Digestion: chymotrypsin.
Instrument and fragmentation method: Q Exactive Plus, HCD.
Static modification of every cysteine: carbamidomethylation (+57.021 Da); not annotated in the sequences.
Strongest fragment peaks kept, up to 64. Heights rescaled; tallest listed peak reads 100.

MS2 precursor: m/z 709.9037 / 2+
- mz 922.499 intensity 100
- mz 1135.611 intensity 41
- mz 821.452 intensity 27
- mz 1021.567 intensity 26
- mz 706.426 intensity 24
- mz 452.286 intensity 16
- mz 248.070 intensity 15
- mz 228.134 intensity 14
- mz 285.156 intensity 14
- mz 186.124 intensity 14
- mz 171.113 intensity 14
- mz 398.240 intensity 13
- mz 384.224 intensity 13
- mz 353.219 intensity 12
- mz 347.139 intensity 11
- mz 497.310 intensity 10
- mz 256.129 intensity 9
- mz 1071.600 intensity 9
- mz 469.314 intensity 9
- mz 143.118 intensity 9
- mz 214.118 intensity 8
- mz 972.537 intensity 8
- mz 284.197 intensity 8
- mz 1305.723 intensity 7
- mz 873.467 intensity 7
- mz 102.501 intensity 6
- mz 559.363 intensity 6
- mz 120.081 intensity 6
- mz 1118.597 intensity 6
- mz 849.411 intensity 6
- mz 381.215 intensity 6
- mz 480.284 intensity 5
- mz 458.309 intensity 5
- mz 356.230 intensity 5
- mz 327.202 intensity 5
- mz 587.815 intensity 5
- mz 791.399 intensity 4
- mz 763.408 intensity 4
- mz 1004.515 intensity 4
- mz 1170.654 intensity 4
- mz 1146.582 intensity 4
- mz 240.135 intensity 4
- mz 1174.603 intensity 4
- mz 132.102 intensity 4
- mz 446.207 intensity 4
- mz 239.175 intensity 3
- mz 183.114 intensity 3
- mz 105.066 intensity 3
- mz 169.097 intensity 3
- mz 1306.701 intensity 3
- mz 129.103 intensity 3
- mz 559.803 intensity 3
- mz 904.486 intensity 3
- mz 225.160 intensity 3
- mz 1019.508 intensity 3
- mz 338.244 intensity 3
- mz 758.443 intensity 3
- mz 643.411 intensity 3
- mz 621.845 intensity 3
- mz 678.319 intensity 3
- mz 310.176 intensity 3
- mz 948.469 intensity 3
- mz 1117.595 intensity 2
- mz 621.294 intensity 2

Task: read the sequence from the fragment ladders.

Precursor m/z 709.9037 at 2+ works out to 1417.793 Da neutral mass.

y series | from C-terminus | start H2O + H+ (19.018):
y1 132.102: +113.084 = L/I
y? 458.309: +326.207 = an open gap
y? 706.426: +248.117 = a gap that could be F + T
y? 821.452: +115.026 = D
y? 922.499: +101.047 = T
y? 1021.567: +99.068 = V
y? 1135.611: +114.044 = N
y? 1305.723: +170.112 = a gap that could be A + V, or G + L/I
What remains between the final y ion and the whole peptide (MH+)? 113.08 = L/I

From the N-terminus, the b series, with one proton (1.007) as its origin:
b2 171.113: +170.106 = a gap that could be A + V, or G + L/I
b3 284.197: +113.084 = L/I
b4 398.240: +114.043 = N
b5 497.310: +99.070 = V
b? 1117.595: +620.285 = an open gap
From the final b ion to the whole peptide (MH+ minus water): 283.19 = an open gap

Across the two ladders, b 171.113 to the complement of y 1305.723: 57.03 = G
Across the two ladders, b 1117.595 to the complement of y 458.309: 156.10 = R
Across the two ladders, b 1117.595 to the complement of y 132.102: 170.11 = a gap that could be A + V, or G + L/I

Putting the steps together: LGLNVTD[248.117 Da]R[170.11 Da]L. This is not a full sequence. Read L as L or I.

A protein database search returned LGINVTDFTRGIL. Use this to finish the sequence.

248.117: FT, 248.116 by calculation
170.11: GI, 170.106 by calculation
Calculated mass 1417.793 Da; observed 1417.793 Da.

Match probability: 0.99
What each peak is:
120.081	immonium F
132.102	y1
143.118	a2
171.113	b2
186.124	NV-CO internal
214.118	NV internal
228.134	IN internal
284.197	b3
285.156	GIN internal
327.202	INV internal
381.215	b4-NH3
384.224	GINV internal
398.240	b4
458.309	y4
469.314	a5
480.284	b5-NH3
497.310	b5
587.815	b11 2+
706.426	y6
821.452	y7
904.486	y8-H2O
922.499	y8
1021.567	y9
1117.595	b10
1135.611	y10
1305.723	y12